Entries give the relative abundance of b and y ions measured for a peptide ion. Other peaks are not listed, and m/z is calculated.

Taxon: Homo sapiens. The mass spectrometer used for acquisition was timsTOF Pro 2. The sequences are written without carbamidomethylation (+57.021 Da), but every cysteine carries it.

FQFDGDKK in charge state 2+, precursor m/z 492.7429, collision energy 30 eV
[275.2078,10.2] "y2";
[276.1343,18.4] "b2";
[390.2347,8.1] "y3";
[423.2027,13.1] "b3";
[447.2562,19.4] "y4";
[538.2296,6.9] "b4";
[562.2831,32.8] "y5";
[709.3515,100.0] "y6";
[710.2780,4.9] "b6";
[837.4101,35.5] "y7"

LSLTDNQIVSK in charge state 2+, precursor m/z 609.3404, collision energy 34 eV
[333.2133,51.8] "y3";
[415.2551,81.2] "b4";
[574.3559,65.2] "y5";
[688.3988,28.6] "y6";
[803.4258,66.1] "y7";
[904.4734,100.0] "y8";
[1017.5575,52.7] "y9";
[1104.5895,60.7] "y10"

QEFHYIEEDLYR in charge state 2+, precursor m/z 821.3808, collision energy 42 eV
[405.1768,67.1] "b3";
[451.2664,83.2] "y3";
[542.2358,50.3] "b4";
[566.2933,54.0] "y4";
[695.3359,18.2] "y5";
[705.2991,87.6] "b5";
[818.3832,72.3] "b6";
[824.3785,86.1] "y6";
[937.4625,100.0] "y7";
[947.4258,67.1] "b7";
[1076.4684,47.4] "b8";
[1100.5259,67.1] "y8";
[1237.5848,39.4] "y9"

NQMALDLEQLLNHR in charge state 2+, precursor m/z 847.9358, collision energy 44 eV
[243.1088,16.9] "b2";
[374.1493,15.8] "b3";
[426.2208,36.3] "y3";
[445.1864,64.4] "b4";
[539.3049,9.4] "y4";
[558.2704,29.9] "b5";
[652.3889,33.4] "y5";
[780.4475,17.3] "y6";
[909.4901,33.4] "y7";
[1022.5742,100.0] "y8";
[1043.4827,28.4] "b9";
[1137.6011,20.5] "y9";
[1250.6852,13.0] "y10";
[1321.7223,24.1] "y11"

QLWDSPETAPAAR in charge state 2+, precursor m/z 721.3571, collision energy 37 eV
[242.1499,88.6] "b2";
[414.2459,54.8] "y4";
[428.2292,39.0] "b3";
[485.2831,35.2] "y5";
[543.2562,27.6] "b4";
[586.3307,30.0] "y6";
[715.3734,63.3] "y7";
[727.3409,36.7] "b6";
[812.4261,100.0] "y8";
[899.4581,31.0] "y9";
[1014.4850,34.8] "y10";
[1200.5643,70.0] "y11"

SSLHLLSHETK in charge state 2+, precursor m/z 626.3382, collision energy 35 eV
[248.1605,48.7] "y2";
[377.2031,51.3] "y3";
[425.2143,100.0] "b4";
[514.2620,47.9] "y4";
[538.2984,57.5] "b5";
[601.2940,57.9] "y5";
[651.3824,27.2] "b6";
[714.3781,28.7] "y6";
[738.4145,35.3] "b7";
[827.4622,56.3] "y7";
[875.4734,35.6] "b8";
[964.5211,33.7] "y8";
[1077.6051,18.8] "y9";
[1105.5636,16.9] "b10"

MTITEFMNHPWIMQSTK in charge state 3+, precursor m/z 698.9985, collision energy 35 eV
[335.1925,48.9] "y3";
[463.2511,48.2] "y4";
[495.7575,41.5] "y8++";
[564.2869,36.2] "y9++";
[594.2916,35.4] "y5";
[686.8287,60.3] "y11++";
[707.3756,37.9] "y6";
[760.3629,23.4] "y12++";
[816.8722,23.4] "b13++";
[824.8842,39.4] "y13++";
[854.3787,27.3] "b7";
[875.4080,100.0] "y14++";
[893.4550,62.1] "y7";
[924.4175,18.4] "b15++";
[931.9500,56.7] "y15++";
[982.4739,47.5] "y16++";
[990.5077,25.2] "y8";
[1127.5667,21.3] "y9"

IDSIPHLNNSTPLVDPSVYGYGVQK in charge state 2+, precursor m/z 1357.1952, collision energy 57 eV
[429.2344,76.9] "b4";
[431.2613,94.0] "y4";
[776.4301,100.0] "b7";
[814.4094,66.7] "y7";
[890.4730,48.7] "b8";
[1091.5480,44.4] "b10";
[1097.5626,59.0] "y10";
[1212.5895,93.2] "y11"

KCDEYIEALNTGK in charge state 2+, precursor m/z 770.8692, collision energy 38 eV
[404.1598,100.0] "b3";
[532.3090,45.2] "y5";
[696.2657,25.4] "b5";
[732.3887,75.4] "y7";
[809.3498,50.0] "b6";
[845.4727,67.5] "y8";
[1008.5360,42.8] "y9";
[1009.4295,58.7] "b8"